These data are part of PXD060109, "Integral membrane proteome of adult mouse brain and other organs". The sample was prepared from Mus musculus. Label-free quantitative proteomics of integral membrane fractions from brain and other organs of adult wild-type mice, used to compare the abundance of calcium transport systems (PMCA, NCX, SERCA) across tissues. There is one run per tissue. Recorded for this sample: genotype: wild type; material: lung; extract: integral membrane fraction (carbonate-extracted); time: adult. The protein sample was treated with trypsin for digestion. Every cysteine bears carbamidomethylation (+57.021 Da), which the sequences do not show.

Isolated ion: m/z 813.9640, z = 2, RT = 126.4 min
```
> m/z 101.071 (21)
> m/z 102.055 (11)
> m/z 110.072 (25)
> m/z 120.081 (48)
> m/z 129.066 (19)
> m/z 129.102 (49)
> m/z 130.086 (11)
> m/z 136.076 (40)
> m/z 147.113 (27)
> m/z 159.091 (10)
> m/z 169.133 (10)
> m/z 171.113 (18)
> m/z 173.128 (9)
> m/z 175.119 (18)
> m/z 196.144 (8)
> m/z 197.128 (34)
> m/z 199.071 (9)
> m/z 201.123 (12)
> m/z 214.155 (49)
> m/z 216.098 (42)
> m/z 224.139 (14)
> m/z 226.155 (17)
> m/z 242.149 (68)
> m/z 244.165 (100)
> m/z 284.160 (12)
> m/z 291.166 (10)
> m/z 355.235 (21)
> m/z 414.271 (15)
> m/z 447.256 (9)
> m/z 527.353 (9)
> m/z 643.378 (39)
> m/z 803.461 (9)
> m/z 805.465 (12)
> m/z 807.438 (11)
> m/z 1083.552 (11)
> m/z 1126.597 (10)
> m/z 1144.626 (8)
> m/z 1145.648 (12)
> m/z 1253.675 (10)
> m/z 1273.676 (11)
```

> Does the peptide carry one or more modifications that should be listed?
None to report.

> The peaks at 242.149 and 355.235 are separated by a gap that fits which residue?
Difference 113.086, in line with leucine or isoleucine (L/I) (residue mass 113.084).

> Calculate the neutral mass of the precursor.
1625.913 Da. Working: subtract the proton mass 1.00728 from the m/z, then multiply by 2.

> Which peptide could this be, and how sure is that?
QLIQNNLFEIGIPK (confidence 99%)

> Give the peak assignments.
147.113 -> y1, 244.165 -> y2, 414.271 -> y4, 527.353 -> y5, 803.461 -> y7, 1144.626 -> y10, 242.149 -> b2, 355.235 -> b3, 129.102 -> y1-H2O, 130.086 -> y1-NH3, 226.155 -> y2-H2O, 224.139 -> b2-H2O, 807.438 -> b7-NH3, 1083.552 -> b9-NH3, 101.071 -> a1, 214.155 -> a2, 171.113 -> internal-IG, 102.055 -> Imm-E, 120.081 -> Imm-F

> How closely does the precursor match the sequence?
m/z calculated: 813.9643. Resulting error: -0.4 ppm.

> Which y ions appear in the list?
y1, y2, y4, y5, y7 and y10.